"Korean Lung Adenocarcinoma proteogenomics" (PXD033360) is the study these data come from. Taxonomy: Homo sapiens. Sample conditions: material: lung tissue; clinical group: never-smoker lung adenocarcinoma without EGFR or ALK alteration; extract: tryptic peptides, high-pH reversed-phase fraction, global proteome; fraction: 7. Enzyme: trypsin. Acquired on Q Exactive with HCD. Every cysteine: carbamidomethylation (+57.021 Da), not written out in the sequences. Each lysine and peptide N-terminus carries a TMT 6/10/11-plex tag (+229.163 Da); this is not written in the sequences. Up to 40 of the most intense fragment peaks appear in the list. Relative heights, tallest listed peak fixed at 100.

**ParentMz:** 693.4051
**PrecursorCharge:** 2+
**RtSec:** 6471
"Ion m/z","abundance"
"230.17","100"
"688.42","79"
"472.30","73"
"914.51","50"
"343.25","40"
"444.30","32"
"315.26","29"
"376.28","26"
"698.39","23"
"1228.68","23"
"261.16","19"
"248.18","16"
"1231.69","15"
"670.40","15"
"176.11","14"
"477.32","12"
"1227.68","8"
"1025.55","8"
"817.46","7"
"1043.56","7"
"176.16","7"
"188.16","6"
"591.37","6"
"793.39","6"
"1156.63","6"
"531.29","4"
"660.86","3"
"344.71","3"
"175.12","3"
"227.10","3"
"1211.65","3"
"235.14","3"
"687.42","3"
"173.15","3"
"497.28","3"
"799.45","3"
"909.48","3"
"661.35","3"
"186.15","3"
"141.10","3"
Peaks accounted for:
mz,ion
227.10,int. EP
230.17,whole tag
315.26,a1
343.25,b1
344.71,y4 2+
376.28,y1
444.30,a2
472.30,b2
477.32,y2
591.37,y3
670.40,a4
688.42,y4
698.39,b4
799.45,y5-H2O
817.46,y5
909.48,b6
914.51,y6
1025.55,y7-H2O
1043.56,y7
Candidate: LEPEPNTK
ID confidence: 99%
Share of listed intensity explained: 77%
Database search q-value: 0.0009
Observed mass: 1384.796 Da